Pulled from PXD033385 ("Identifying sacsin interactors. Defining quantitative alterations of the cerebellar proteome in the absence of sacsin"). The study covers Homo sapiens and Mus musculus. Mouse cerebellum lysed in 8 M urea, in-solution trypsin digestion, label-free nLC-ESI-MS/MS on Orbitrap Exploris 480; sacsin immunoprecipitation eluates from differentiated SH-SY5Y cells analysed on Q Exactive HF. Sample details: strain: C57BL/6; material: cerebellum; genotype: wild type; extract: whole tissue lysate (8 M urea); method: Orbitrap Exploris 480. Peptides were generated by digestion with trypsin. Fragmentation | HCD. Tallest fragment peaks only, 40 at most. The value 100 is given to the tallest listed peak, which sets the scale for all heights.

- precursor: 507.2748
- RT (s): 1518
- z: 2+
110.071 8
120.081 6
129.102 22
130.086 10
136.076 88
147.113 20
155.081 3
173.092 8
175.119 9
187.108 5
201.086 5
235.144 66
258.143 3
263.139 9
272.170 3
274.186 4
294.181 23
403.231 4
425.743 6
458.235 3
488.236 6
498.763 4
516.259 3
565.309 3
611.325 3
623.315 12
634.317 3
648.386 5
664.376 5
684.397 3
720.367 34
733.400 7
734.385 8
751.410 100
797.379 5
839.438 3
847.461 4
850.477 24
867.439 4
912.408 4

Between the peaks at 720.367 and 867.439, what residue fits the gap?
Subtraction gives 147.072, which matches the residue mass of phenylalanine (F) (147.068).

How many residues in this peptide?
8 residues.

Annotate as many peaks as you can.
120.081: imm. F | 129.102: y1-H2O | 130.086: y1-NH3 | 136.076: imm. Y | 147.113: y1 | 187.108: VS internal | 235.144: a2 | 263.139: b2 | 294.181: y2 | 425.743: y7(2+) | 458.235: SVRD internal | 498.763: p-NH3(2+) | 565.309: y4 | 664.376: y5 | 720.367: b6 | 733.400: y6-H2O | 734.385: y6-NH3 | 751.410: y6 | 839.438: a7 | 850.477: y7 | 867.439: b7

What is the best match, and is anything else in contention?
1. YVSVRDFK, firm